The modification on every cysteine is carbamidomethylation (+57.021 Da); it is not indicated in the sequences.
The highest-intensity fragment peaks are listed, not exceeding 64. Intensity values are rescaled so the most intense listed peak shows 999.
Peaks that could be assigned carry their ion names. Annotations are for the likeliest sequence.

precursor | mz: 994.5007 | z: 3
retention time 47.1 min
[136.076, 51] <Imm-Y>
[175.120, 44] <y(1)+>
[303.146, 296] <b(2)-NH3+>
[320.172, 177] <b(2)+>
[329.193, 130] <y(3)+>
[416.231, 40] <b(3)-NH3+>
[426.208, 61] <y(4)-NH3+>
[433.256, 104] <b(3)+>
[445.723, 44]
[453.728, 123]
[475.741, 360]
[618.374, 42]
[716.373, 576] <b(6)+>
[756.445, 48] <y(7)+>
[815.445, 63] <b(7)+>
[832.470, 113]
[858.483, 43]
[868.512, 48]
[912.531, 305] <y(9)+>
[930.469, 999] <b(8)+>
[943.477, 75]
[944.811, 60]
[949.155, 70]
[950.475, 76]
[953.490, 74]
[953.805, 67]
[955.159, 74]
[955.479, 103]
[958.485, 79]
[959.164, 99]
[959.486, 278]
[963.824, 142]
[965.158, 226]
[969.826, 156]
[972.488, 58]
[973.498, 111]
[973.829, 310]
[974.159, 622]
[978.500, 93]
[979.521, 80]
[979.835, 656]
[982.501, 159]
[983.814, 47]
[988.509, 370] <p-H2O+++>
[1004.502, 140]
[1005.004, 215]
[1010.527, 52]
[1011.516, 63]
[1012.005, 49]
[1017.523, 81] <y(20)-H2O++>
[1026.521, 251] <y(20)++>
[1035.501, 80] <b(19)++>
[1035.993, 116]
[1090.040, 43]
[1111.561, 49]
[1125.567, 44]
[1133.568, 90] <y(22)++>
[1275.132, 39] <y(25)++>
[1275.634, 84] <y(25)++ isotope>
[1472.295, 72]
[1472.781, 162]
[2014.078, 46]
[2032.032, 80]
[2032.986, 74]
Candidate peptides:
1) YRIPADVDPLTITSSLSSDGVLTVNGPR and a calcium ion in place of two protons (+37.947 Da), position not fixed by the fragments [low, 40%]
Observed mass: 2980.480 Da

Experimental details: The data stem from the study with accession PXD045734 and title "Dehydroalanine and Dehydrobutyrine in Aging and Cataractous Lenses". This sample is of Homo sapiens origin. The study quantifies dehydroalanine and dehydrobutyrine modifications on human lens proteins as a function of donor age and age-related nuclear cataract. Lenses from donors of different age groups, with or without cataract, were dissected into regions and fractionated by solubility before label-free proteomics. Recorded for this sample: material: lens fiber cells; extract: urea-insoluble fraction. The digest was prepared with trypsin. The instrument was Q Exactive, and the fragmentation method was HCD.